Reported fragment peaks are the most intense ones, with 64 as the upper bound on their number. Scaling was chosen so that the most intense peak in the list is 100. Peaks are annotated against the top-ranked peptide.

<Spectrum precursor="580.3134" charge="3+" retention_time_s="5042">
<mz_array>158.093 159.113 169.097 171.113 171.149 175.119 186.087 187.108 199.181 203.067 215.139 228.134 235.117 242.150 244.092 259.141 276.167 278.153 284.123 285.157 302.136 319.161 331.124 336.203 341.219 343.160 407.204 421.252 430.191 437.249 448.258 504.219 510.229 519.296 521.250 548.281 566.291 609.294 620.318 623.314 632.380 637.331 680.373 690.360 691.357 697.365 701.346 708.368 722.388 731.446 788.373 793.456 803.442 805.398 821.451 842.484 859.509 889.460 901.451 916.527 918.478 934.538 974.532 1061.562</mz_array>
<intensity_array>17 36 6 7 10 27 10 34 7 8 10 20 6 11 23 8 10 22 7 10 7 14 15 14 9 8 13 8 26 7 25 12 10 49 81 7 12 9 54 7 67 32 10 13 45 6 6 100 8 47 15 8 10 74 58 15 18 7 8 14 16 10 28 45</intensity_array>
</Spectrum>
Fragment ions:
| m/z | ion |
|---|---|
| 175.119 | y1 |
| 276.167 | y2 |
| 407.204 | y3 |
| 521.250 | y4 |
| 620.318 | y5 |
| 691.357 | y6 |
| 805.398 | y7 |
| 918.478 | y8 |
| 336.203 | b3 |
| 437.249 | b4 |
| 566.291 | b5 |
| 637.331 | b6 |
| 708.368 | b7 |
| 821.451 | b8 |
| 934.538 | b9 |
| 158.093 | y1-NH3 |
| 259.141 | y2-NH3 |
| 504.219 | y4-NH3 |
| 788.373 | y7-NH3 |
| 901.451 | y8-NH3 |
| 548.281 | b5-H2O |
| 690.360 | b7-H2O |
| 803.442 | b8-H2O |
| 916.527 | b9-H2O |
| 171.149 | a2 |
| 680.373 | a7 |
| 793.456 | a8 |
| 171.113 | internal AV |
| 186.087 | internal NA |
| 228.134 | internal LN |
| 285.157 | internal NAV |
| 341.219 | internal LLN |
Assignment: VVHTEAALLNAVNMTR (prob. 99%)
Elemental formula: C74H127N23O23S
Error: -0.7 ppm
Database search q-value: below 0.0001
Measured neutral mass: 1737.918 Da
Likely also present: VSDQVIAGLMK (2+), giving b2 187.108, y2 278.153, b3 302.136, b4 430.191, y4 448.258, y5 519.296, y6 632.380, y7 731.446, y8 859.509, y9 974.532, y10 1061.562

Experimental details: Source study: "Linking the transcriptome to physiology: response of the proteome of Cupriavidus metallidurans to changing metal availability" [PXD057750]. The sample analysed here came from Cupriavidus metallidurans CH34. Sample details: medium: Tris-buffered mineral salt medium with sodium gluconate. The protease used was trypsin. Spectra from Orbitrap Exploris 480, fragmentation method HCD.